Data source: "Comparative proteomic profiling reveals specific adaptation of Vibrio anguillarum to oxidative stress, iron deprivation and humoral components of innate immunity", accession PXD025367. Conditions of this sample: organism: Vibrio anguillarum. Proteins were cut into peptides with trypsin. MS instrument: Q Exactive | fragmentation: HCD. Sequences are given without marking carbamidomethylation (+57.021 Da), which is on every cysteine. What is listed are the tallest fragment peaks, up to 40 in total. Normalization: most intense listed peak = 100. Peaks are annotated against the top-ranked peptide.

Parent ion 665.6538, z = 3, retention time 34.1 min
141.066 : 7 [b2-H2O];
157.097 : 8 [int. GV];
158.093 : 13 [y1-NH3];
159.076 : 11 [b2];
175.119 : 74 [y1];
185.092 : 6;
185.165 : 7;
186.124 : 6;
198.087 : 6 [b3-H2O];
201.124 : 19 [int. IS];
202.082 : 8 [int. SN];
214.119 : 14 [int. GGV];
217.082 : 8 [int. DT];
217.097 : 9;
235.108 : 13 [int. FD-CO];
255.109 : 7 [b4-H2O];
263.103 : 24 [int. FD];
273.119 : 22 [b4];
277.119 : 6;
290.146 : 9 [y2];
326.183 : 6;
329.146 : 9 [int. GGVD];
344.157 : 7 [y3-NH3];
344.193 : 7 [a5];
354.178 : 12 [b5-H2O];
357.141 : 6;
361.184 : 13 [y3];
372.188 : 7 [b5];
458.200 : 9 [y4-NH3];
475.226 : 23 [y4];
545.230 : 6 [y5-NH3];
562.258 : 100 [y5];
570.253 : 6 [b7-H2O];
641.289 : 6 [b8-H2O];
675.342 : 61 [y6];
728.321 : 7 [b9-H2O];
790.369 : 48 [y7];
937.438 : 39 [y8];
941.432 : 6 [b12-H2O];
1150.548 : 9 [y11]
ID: GTGGVDTASVGGVFDISNADR
Conf.: 99%
Next best: none found
Mods: none
Monoisotopic mass: 1993.9341 Da
Precursor mass error: +2.7 ppm
Bonds covered: 12 of 20
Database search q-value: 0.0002
Neutral mass: 1993.940 Da
Residues whose order the peaks leave open: G1-T2, D6-V10, G11-V13